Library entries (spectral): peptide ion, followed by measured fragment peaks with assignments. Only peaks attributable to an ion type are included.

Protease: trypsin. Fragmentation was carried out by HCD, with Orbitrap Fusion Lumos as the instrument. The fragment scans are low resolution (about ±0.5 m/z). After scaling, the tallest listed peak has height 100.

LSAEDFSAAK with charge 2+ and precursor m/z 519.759
#1 {173.15, 38} a2
#2 {183.08, 13} b2-H2O
#3 {201.10, 33} b2
#4 {376.22, 14} y4
#5 {523.34, 27} y5
#6 {638.37, 35} y6
#7 {639.37, 14} y6 isotope
#8 {767.39, 37} y7
#9 {768.34, 19} y7 isotope
#10 {838.42, 100} y8
#11 {907.47, 13} y9-H2O
#12 {925.47, 95} y9
#13 {926.43, 59} y9 isotope
Posterior probability: 0.99

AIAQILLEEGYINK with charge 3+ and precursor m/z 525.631
#1 {157.16, 67} a2
#2 {185.13, 34} b2
#3 {243.10, 19} y2-H2O
#4 {244.11, 20} y2-NH3
#5 {261.13, 70} y2
#6 {374.32, 36} y3
#7 {384.25, 56} b4
#8 {469.38, 19} a5
#9 {480.34, 22} b5-NH3
#10 {497.36, 92} b5
#11 {498.34, 25} b5 isotope
#12 {537.35, 19} y4
#13 {582.44, 14} a6
#14 {594.36, 94} y5
#15 {595.38, 33} y5 isotope
#16 {610.41, 55} b6
#17 {611.46, 20} b6 isotope
#18 {705.38, 21} y6-H2O
#19 {723.42, 100} y6
#20 {724.39, 35} y6 isotope
#21 {834.42, 26} y7-H2O
#22 {835.46, 16} y7-H2O isotope
#23 {852.47, 99} y7
#24 {853.45, 55} y7 isotope
#25 {965.53, 65} y8
#26 {966.46, 31} y8 isotope
#27 {1078.57, 27} y9
#28 {1079.60, 22} y9 isotope
#29 {1191.71, 15} y10
Posterior probability: 0.99

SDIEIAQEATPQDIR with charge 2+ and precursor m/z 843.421
#1 {288.18, 48} y2 or a3
#2 {445.15, 79} b4
#3 {531.27, 55} y4
#4 {628.39, 100} y5
#5 {629.42, 48} y5 isotope
#6 {729.39, 37} y6
#7 {800.37, 74} y7
#8 {801.37, 43} y7 isotope
#9 {929.49, 41} y8
#10 {1040.52, 41} b10-H2O or y9-NH3
#11 {1057.56, 76} y9
#12 {1128.55, 60} y10
#13 {1241.75, 38} y11
Posterior probability: 0.99

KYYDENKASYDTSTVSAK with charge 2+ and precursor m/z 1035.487
#1 {305.18, 53} y3
#2 {404.26, 22} y4
#3 {570.33, 28} b4
#4 {693.43, 41} y7
#5 {699.35, 22} b5
#6 {808.40, 35} y8
#7 {813.45, 17} b6
#8 {883.52, 26} b15++
#9 {889.84, 28} y16++
#10 {941.47, 26} b7
#11 {942.48, 17} b7 isotope
#12 {971.64, 100} y9 or y17++
#13 {994.53, 17} b8-H2O
#14 {1012.61, 18} b8
#15 {1026.94, 69} precursor-H2O++
#16 {1058.59, 37} y10
#17 {1059.57, 26} y10 isotope
#18 {1129.58, 50} y11
#19 {1130.62, 33} y11 isotope
#20 {1257.66, 22} y12
#21 {1371.71, 24} y13
#22 {1372.73, 15} y13 isotope
#23 {1377.66, 31} b11
#24 {1378.66, 17} b11 isotope
#25 {1615.80, 16} y15
Posterior probability: 0.99

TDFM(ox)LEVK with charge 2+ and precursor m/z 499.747
#1 {189.08, 38} a2
#2 {217.08, 55} b2
#3 {246.23, 35} y2
#4 {346.17, 8} b3-H2O
#5 {357.23, 14} y3-H2O
#6 {364.12, 11} b3
#7 {375.25, 12} y3
#8 {391.88, 34} y6++
#9 {488.33, 44} y4
#10 {489.31, 14} y4 isotope
#11 {511.25, 9} b4
#12 {635.37, 47} y5
#13 {636.32, 25} y5 isotope
#14 {782.47, 100} y6
#15 {783.45, 52} y6 isotope
#16 {897.48, 45} y7
#17 {898.50, 27} y7 isotope
Posterior probability: 0.99